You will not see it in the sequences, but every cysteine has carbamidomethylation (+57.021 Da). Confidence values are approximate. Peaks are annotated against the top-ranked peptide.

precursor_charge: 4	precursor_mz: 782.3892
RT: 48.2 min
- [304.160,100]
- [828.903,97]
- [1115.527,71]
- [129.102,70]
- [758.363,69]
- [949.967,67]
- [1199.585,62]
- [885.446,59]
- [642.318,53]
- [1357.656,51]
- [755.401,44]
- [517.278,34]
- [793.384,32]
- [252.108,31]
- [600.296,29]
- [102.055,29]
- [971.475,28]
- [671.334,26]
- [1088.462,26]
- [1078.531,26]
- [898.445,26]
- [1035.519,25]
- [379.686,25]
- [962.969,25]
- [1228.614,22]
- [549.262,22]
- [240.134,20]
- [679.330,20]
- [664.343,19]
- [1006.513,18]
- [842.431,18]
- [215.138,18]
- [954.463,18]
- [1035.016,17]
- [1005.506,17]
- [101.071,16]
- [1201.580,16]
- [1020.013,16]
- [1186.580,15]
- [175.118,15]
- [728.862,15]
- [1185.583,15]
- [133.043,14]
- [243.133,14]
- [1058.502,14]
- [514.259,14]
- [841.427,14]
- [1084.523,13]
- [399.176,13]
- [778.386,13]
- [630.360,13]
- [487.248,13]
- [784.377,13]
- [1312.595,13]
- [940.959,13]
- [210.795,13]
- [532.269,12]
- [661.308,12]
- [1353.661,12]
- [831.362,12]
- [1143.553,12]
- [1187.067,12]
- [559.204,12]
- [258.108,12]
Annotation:
y2: 304.160
y14^2+: 828.903
b10: 1115.527
y6: 758.363
y16^2+: 949.967
y10: 1199.585
y15^2+: 885.446
b5: 642.318
b12: 1357.656
b6: 755.401
y13^2+: 793.384
y10^2+: 600.296
a1: 102.055
b8: 971.475
y17^3+: 671.334
y19^2+: 1078.531
y18^2+ isotope: 1035.519
y6^2+: 379.686
b11: 1228.614
b10-H2O^2+: 549.262
b12^2+: 679.330
y11^2+: 664.343
y17^2+: 1006.513
b7: 842.431
internal LE-CO: 215.138
y18^2+: 1035.016
immonium Q: 101.071
y21^2+: 1186.580
y1: 175.118
y12^2+: 728.862
internal LE: 243.133
b9: 1058.502
b4: 514.259
y9-H2O: 1084.523
y8^2+: 487.248
y13-H2O^2+: 784.377
y16-H2O^2+: 940.959
y4: 532.269
y5: 661.308
Potential peptides:
- ERLDQISESGLEIAQ[Deamidated]EKPESKPEIDER | 98%
Elemental formula: C131H216N36O52; Error: -2.8 ppm; Matched intensity: 72%; Cleavages seen: 20 of 26; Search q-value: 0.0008; Order taken from the database: E1-D4, P18-E19, S20-K21, I24-D25

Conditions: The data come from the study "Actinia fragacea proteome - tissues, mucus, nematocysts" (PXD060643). Biological source: Actinia fragacea. Sample details: material: nematocysts; extract: SDT buffer protein extract, trypsin digest. Proteolysis: trypsin. Run on Q Exactive HF.